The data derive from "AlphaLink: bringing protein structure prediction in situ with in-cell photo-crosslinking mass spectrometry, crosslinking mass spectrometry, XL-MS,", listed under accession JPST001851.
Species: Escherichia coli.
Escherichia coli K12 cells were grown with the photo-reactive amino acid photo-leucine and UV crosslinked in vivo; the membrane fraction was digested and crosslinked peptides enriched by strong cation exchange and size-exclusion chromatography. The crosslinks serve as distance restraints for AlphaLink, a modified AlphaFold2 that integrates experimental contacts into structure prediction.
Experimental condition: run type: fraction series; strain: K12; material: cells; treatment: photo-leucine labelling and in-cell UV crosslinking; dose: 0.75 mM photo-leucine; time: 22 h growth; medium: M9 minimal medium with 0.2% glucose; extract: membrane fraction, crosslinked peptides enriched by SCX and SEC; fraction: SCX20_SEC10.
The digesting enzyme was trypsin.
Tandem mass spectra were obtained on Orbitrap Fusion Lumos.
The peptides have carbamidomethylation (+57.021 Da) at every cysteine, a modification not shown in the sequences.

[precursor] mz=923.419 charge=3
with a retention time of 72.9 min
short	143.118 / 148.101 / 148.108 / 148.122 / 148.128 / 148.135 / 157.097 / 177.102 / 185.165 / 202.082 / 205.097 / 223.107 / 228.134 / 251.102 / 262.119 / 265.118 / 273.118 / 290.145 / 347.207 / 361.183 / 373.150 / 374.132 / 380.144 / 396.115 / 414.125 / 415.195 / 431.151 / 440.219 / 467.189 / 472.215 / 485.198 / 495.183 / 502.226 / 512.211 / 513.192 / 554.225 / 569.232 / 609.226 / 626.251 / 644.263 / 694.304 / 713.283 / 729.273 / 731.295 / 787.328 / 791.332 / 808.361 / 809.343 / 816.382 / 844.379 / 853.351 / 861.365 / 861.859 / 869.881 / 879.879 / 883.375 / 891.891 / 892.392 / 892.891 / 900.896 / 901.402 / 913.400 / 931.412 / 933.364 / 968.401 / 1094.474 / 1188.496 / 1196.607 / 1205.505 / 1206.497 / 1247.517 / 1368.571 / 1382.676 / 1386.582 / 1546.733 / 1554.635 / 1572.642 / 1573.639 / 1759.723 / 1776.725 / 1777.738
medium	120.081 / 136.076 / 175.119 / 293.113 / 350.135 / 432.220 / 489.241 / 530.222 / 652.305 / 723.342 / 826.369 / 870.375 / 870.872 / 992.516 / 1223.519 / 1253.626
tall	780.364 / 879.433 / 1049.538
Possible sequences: {"SNGDGVGGSISYEYEGFGIVGAYGAADR": "very strong, 99%"}
Modifications: none
Explained intensity: 83%
Backbone bonds with an ion: 24 of 27
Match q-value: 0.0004
Protein's organism: Escherichia coli
Measured neutral mass: 2767.235 Da
Order not shown by the fragments: S1-N2, G3-D4
What each peak is: Imm-F at 120.081; Imm-Y at 136.076; internal-GV at 157.097; y1 at 175.119; internal-GF-CO at 177.102; b2 at 202.082; internal-GF at 205.097; internal-SY-CO at 223.107; internal-VGA at 228.134; internal-SY at 251.102; internal-GFG at 262.119; internal-YE-CO at 265.118; y2-NH3 at 273.118; y2 at 290.145; internal-YE at 293.113; internal-YEG at 350.135; y3 at 361.183; b4 at 374.132; internal-SYE at 380.144; b5-NH3 at 414.125; y4-NH3 at 415.195; b5 at 431.151; y4 at 432.220; y9^2 at 440.219; y5-NH3 at 472.215; y5 at 489.241; a6 at 502.226; b6-H2O at 512.211; b6-NH3 at 513.192; b6 at 530.222; b7-H2O at 569.232; b8-H2O at 626.251; b8 at 644.263; y6 at 652.305; b9-H2O at 713.283; y7 at 723.342; b9 at 731.295; y8 at 780.364; a10 at 816.382; b10-H2O at 826.369; b10 at 844.379; y9 at 879.433; b11-H2O at 913.400; b11 at 931.412; y10 at 992.516; y11 at 1049.538; b12 at 1094.474; y12 at 1196.607; b13-H2O at 1205.505; b13-NH3 at 1206.497; b13 at 1223.519; y13 at 1253.626; b14-H2O at 1368.571; y14 at 1382.676; b14 at 1386.582; b16-H2O at 1554.635; b16 at 1572.642; b16+i at 1573.639; b18-NH3 at 1759.723; b18 at 1776.725; b18+i at 1777.738